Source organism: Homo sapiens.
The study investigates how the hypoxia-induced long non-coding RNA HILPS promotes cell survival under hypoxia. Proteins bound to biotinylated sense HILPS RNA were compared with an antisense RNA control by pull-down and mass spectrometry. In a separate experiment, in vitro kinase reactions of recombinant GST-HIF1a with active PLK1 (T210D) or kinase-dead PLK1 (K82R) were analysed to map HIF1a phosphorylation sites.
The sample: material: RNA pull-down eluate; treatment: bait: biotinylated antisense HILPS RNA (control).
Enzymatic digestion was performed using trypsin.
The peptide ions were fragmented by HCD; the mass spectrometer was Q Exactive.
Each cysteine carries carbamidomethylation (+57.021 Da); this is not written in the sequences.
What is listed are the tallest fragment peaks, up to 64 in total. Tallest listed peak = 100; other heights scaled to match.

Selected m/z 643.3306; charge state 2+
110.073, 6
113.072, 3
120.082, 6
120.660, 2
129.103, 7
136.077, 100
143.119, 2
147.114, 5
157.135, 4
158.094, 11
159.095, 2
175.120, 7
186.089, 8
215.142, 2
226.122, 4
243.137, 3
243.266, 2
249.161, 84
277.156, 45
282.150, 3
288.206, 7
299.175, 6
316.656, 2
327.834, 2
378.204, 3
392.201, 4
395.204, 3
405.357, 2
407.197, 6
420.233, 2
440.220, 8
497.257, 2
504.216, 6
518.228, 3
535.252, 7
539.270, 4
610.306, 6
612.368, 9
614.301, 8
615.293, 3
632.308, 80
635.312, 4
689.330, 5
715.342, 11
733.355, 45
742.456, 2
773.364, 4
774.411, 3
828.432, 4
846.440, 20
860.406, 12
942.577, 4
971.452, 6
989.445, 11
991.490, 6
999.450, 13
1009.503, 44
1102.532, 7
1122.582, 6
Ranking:
1) YLYLTPQD[Dehydrated]YK, probability 85%
2) none of these, probability 15%
Mods: dehydration on D8; Molecular formula: C63H88N12O17; Precursor error: +5.9 ppm; Share of listed intensity explained: 73%; Protein: Acetyl-CoA carboxylase 1 (ACACA, Q13085); Organism: Homo sapiens; Neutral mass: 1284.647 Da; Residues whose order the peaks leave open: D8-Y9
Ion assignments:
imm. Y 136.077
a2 249.161
y5 632.308
b2 277.156
y6 733.355
y8 1009.503
y7 846.440
y6-H2O 715.342
y5-H2O 614.301
b3 440.220
y4 535.252
y1-H2O 129.103
y3 407.197
y8-H2O 991.490
y9 1122.582
y1 147.114
y7-H2O 828.432
internal-PQ 226.122
internal-YLT 378.204
y4-NH3 518.228
internal-LT 215.142
y5²⁺ 316.656